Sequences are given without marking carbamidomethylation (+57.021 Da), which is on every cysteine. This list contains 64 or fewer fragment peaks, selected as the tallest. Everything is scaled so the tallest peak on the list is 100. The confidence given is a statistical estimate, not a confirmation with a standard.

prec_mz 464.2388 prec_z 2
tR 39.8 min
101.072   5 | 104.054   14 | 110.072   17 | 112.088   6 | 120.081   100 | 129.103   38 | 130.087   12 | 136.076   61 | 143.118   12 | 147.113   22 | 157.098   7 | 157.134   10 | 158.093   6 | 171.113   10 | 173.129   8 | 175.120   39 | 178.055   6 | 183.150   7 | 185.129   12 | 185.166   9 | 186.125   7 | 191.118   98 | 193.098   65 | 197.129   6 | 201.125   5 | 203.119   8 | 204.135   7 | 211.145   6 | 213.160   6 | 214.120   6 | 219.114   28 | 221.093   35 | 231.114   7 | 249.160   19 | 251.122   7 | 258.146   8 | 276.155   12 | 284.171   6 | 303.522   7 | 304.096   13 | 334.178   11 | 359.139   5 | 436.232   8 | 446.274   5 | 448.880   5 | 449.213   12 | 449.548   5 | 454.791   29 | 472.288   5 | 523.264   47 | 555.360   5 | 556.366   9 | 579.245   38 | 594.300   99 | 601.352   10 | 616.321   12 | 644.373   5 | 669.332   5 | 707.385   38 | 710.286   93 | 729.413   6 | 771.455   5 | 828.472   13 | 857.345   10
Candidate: GYIASFNR
Probability: 99%
Modified residues: none
Elemental formula: C42H62N12O12
Calculated mass: 926.4610 Da
Precursor mass error: +2.2 ppm
Share of listed intensity explained: 43%
Bonds covered: 5 of 7
Stretches of unproven order: G1-Y2, F6-N7
Annotated peaks: immonium F (120.08) | y5 (594.30) | a2 (193.10) | immonium Y (136.08) | y4 (523.26) | y1 (175.12) | y6 (707.39) | b2 (221.09) | int(IA) (185.13) | b3 (334.18) | int(IA-CO) (157.13) | y3 (436.23) | y1-NH3 (158.09) | immonium R-NH3 (112.09)

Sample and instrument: Organism of origin: Cohnella sp. Experimental condition: strain: 56 VKM B-36720; genome: JAZDQE000000000; material: culture supernatant (secretome); extract: in-gel tryptic digest. Proteolysis was carried out with trypsin. Setup: Q Exactive HF, HCD.